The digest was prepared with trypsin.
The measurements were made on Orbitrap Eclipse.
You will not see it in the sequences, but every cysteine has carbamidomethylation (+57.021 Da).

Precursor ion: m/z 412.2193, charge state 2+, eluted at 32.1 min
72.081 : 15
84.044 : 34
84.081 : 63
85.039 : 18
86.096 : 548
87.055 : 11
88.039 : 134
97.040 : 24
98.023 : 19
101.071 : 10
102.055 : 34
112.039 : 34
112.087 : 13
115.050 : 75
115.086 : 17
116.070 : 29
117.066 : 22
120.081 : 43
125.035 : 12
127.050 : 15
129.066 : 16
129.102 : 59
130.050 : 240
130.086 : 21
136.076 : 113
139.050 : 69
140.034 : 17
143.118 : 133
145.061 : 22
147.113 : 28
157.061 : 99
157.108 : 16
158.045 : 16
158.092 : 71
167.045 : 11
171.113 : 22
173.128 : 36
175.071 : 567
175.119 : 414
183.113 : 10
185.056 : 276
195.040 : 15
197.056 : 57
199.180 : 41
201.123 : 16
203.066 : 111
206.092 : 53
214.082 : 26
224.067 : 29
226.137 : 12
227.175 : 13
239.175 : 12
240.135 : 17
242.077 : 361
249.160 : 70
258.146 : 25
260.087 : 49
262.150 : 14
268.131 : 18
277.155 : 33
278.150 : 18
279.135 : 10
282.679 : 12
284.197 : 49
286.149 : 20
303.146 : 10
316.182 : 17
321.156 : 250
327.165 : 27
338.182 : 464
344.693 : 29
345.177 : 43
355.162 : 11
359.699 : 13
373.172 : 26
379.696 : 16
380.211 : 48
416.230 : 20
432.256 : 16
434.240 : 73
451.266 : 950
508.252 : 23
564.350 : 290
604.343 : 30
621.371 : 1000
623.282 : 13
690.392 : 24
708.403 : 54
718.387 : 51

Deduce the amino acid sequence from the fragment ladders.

Precursor: m/z 412.2193; charge: 2+; neutral mass: 822.424 Da.

y series, reading in from the C-terminus, initial value water plus a proton (19.018):
y1 175.119: +156.101 = R
y2 338.182: +163.063 = Y
y3 451.266: +113.084 = L/I
y4 564.350: +113.084 = L/I
y5 621.371: +57.021 = G
y6 708.403: +87.032 = S
How far from the last y ion to MH+? 115.03 = D

Reading the b ions from the N-terminus, with a proton (1.007) as the start:
b2 203.066: +202.059 = possibly A + M, or D + S (order not shown)
b3 260.087: +57.021 = G
b4 373.172: +113.085 = L/I
Spacing between the final b ion and MH+ minus water: 432.25 = a gap, left open

With a calculated mass of 822.424 Da, DSGLIYR is the matched peptide. Note that the steps do not separate L from I.

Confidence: confident, 99%
Fragment annotation: 86.096 -> imm. L/I, 88.039 -> a(1), 112.087 -> imm. R-NH3, 117.066 -> internal-SG-CO, 127.050 -> internal-SG-H2O, 136.076 -> imm. Y, 143.118 -> internal-GL-CO, 145.061 -> internal-SG, 157.108 -> y(1)-H2O, 158.092 -> y(1)-NH3, 171.113 -> internal-GL, 175.071 -> a(2), 175.119 -> y(1), 185.056 -> b(2)-H2O, 199.180 -> internal-LI-CO, 203.066 -> b(2), 227.175 -> internal-LI, 240.135 -> internal-SGL-H2O, 242.077 -> b(3)-H2O, 249.160 -> internal-IY-CO, 258.146 -> internal-SGL, 260.087 -> b(3), 277.155 -> internal-IY, 282.679 -> y(4) 2+, 284.197 -> internal-GLI, 321.156 -> y(2)-NH3, 338.182 -> y(2), 345.177 -> a(4), 355.162 -> b(4)-H2O, 373.172 -> b(4), 434.240 -> y(3)-NH3, 451.266 -> y(3), 564.350 -> y(4), 604.343 -> y(5)-NH3, 621.371 -> y(5), 690.392 -> y(6)-H2O, 708.403 -> y(6)